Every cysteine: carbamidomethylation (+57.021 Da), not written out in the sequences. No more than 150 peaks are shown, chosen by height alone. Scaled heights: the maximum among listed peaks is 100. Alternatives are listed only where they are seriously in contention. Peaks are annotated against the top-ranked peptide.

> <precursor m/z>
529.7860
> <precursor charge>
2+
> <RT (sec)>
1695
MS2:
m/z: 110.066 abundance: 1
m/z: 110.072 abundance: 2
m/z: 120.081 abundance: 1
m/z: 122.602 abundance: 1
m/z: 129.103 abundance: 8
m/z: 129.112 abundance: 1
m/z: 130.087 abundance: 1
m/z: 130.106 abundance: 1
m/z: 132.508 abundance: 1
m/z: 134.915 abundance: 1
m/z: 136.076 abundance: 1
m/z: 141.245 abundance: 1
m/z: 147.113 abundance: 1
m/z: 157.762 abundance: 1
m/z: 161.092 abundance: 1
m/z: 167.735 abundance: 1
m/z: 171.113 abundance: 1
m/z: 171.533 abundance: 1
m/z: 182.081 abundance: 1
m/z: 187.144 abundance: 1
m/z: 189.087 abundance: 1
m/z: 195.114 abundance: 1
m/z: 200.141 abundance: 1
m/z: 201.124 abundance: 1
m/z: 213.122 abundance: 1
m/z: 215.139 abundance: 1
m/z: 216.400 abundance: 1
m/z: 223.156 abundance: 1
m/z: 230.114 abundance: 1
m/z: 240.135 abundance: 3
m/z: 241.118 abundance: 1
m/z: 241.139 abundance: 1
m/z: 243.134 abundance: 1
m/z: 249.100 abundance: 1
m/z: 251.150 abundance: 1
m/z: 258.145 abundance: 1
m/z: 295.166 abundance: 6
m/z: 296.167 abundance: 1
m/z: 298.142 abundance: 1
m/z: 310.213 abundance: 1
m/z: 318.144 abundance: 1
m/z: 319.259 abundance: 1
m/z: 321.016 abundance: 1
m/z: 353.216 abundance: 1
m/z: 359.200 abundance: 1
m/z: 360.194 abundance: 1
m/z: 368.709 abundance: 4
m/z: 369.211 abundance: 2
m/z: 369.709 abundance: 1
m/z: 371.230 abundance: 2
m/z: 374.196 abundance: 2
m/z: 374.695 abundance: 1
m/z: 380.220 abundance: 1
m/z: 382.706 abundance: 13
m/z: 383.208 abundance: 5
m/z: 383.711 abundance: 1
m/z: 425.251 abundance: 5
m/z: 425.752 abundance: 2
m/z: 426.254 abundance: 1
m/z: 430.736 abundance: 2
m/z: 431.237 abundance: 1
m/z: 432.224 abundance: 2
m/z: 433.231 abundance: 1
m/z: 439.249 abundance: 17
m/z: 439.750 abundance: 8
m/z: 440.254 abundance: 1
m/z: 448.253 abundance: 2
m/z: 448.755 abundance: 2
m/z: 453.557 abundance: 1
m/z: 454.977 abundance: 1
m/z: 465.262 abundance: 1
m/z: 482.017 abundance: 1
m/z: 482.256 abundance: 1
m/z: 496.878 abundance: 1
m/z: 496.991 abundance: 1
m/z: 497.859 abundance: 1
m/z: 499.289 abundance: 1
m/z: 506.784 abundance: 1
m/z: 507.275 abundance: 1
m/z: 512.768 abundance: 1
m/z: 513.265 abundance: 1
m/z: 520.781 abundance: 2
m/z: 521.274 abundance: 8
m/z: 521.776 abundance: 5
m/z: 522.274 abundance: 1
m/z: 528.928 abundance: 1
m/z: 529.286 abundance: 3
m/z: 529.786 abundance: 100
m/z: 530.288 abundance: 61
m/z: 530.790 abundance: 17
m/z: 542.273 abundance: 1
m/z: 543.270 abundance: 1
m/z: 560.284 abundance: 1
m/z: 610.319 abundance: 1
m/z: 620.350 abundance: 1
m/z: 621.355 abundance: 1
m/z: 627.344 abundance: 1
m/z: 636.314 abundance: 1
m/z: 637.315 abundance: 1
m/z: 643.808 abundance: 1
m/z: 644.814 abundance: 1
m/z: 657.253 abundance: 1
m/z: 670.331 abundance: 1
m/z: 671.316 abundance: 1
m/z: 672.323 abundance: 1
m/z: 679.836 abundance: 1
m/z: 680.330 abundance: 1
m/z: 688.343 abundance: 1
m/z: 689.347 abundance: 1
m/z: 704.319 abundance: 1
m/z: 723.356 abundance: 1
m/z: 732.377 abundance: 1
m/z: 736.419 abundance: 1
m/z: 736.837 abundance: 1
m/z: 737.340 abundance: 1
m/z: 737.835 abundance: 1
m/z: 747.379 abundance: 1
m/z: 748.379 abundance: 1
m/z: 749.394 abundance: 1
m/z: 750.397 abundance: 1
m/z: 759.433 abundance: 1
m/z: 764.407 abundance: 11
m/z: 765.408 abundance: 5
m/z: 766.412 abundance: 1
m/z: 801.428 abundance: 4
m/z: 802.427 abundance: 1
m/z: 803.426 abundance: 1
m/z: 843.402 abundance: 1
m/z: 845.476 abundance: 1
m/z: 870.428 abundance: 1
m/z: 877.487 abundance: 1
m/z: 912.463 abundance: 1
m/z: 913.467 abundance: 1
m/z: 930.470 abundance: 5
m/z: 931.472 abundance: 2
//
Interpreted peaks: 182.081 [y1]; 295.166 [y2]; 432.224 [y3]; 560.284 [y4]; 688.343 [y5]; 801.428 [y6]; 930.470 [y7]; 258.145 [b2]; 371.230 [b3]; 499.289 [b4]; 627.344 [b5]; 764.407 [b6]; 382.706 [b6++]; 877.487 [b7]; 439.249 [b7++]; 542.273 [y4-H2O]; 671.316 [y5-NH3]; 912.463 [y7-H2O]; 240.135 [b2-H2O]; 241.118 [b2-NH3]; 353.216 [b3-H2O]; 482.256 [b4-NH3]; 610.319 [b5-NH3]; 747.379 [b6-NH3]; 374.196 [b6-NH3++]; 430.736 [b7-NH3++]; 520.781 [p-H2O++]; 521.274 [p-NH3++]; 529.786 [p++]; 215.139 [internal EI-CO]; 223.156 [internal HL-CO]; 243.134 [internal EI]; 251.150 [internal HL]; 110.072 [immonium H]; 136.076 [immonium Y]; 241.139 [b2-H2O iso1]; 296.167 [y2 iso1]; 374.695 [b6-NH3++ iso1]; 383.208 [b6++ iso1]; 383.711 [b6++ iso2]; 431.237 [b7-NH3++ iso1]; 433.231 [y3 iso1]; 439.750 [b7++ iso1]; 440.254 [b7++ iso2]; 521.776 [p-NH3++ iso1]; 522.274 [p-NH3++ iso2]; 530.288 [p++ iso1]; 530.790 [p++ iso2]; 672.323 [y5-NH3 iso1]; 689.347 [y5 iso1]; 748.379 [b6-NH3 iso1]; 765.408 [b6 iso1]; 766.412 [b6 iso2]; 802.427 [y6 iso1]; 803.426 [y6 iso2]; 913.467 [y7-H2O iso1]; 931.472 [y7 iso1]
ID: KEIQQHLY [near certain]
Formula: C48H75N13O14 | Theoretical neutral mass: 1057.5556 Da | Precursor error: +1.7 ppm | Matched intensity: 85% | Protein match: Ferredoxin-fold anticodon-binding domain-containing protein 1 (FDXACB1, Q9BRP7) | Position in protein: 613-620 | Taxon: Homo sapiens

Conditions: The sample derives from Homo sapiens. Spectra were acquired by HCD fragmentation.